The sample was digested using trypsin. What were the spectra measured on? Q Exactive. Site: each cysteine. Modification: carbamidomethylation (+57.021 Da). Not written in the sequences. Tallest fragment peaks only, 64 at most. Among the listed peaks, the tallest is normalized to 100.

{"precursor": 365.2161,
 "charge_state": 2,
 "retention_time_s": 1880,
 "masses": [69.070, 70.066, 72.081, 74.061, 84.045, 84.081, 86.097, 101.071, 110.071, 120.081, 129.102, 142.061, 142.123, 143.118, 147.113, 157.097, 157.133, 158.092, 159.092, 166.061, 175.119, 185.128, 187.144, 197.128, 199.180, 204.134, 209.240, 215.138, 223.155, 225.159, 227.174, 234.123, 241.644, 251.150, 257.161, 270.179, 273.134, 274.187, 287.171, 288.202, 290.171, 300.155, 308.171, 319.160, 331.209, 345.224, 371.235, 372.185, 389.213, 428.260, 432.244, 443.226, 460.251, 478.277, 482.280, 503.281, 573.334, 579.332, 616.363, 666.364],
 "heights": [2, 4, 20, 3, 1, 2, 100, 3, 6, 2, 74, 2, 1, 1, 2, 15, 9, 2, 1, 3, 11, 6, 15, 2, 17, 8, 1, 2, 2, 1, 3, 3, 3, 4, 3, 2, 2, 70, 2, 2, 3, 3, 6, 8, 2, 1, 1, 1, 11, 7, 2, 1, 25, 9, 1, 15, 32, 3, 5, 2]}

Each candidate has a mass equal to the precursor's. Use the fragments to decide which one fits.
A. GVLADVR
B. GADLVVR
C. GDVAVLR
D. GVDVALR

A, GVLADVR. Count of matched b and y ions: 8 for A, 2 for B, 2 for C and 5 for D.

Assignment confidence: 0.98
Fragment matches: imm(L/I) (86.097); a2 (129.102); y2 (274.187); y5 (573.334); y4 (460.251); imm(V) (72.081); b2 (157.097); y1 (175.119); y3 (389.213); internal LA-CO (157.133); internal LA (185.128); y2-NH3 (257.161); internal LAD (300.155); b3 (270.179); y5^2 (287.171); y1-NH3 (158.092); y4-NH3 (443.226); y3-NH3 (372.185)
Probable co-eluting peptide: IIALDGK, 2+, precursor 365.23. Ions: y1 (147.113); y2 (204.134); b2 (227.174); y3 (319.160); y4 (432.244); y5 (503.281); y6 (616.363)